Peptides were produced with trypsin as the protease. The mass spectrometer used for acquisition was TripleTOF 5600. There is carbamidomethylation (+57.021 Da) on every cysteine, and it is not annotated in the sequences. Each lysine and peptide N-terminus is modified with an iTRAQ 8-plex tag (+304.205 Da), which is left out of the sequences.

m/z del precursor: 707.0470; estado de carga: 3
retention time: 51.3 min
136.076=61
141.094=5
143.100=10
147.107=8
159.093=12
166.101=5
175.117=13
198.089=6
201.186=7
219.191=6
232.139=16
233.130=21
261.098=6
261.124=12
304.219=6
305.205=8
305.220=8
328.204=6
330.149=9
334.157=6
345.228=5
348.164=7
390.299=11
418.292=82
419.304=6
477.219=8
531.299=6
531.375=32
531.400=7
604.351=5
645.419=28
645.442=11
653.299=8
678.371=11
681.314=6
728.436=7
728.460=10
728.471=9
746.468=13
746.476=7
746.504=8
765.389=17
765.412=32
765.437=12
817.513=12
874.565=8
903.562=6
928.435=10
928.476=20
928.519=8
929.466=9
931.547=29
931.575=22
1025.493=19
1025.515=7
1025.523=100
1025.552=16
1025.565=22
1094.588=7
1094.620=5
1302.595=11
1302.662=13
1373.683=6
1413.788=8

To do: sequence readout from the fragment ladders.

The neutral mass is 2118.119 Da for the 3+ precursor at m/z 707.0470.

Series: y; read from: C-terminus; start: water plus a proton (19.018):
y1 175.117: +156.099 = R
y2 232.139: +57.022 = G
y3 345.228: +113.089 = L/I
y4 531.299: +186.071 = W
y5 678.371: +147.072 = F
y6 765.412: +87.041 = S
y7 928.476: +163.064 = Y
y8 1025.523: +97.047 = P
y(n) 1373.683: +348.160 = a gap, not read here
Subtract the last y ion from the whole peptide (MH+): 745.44 = a gap, not read here

b series, reading in from the N-terminus, initial value a proton (1.007):
b1 418.292: +417.285 = L/I with the terminal +304.21
b2 531.375: +113.083 = L/I
b3 645.419: +114.044 = N
b4 746.468: +101.049 = T
b5 817.513: +71.045 = A
b(n) 931.547: +114.034 = maybe N, or G + G
b(n) 1094.620: +163.073 = Y

What the steps support is LLNTA<gap 114.034>YPYSFWLGR; they leave the rest open. L is written for L/I.

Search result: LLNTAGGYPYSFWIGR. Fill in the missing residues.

The gap of 114.034 is GG, calculated 114.043.
Whole peptide: calculated 2118.121 Da, measured 2118.119.

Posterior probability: 99%
Peak annotations:
136.076,imm Y
159.093,imm W
175.117,y1
232.139,y2
233.130,int(YP-CO)
261.124,int(YP)
328.204,y3-NH3
334.157,int(FW)
345.228,y3
390.299,a1
418.292,b1
531.299,y4
531.375,b2
645.419,b3
678.371,y5
728.460,b4-H2O
746.468,b4
765.412,y6
817.513,b5
928.476,y7
931.547,b7
1025.523,y8
1094.620,b8
1373.683,y12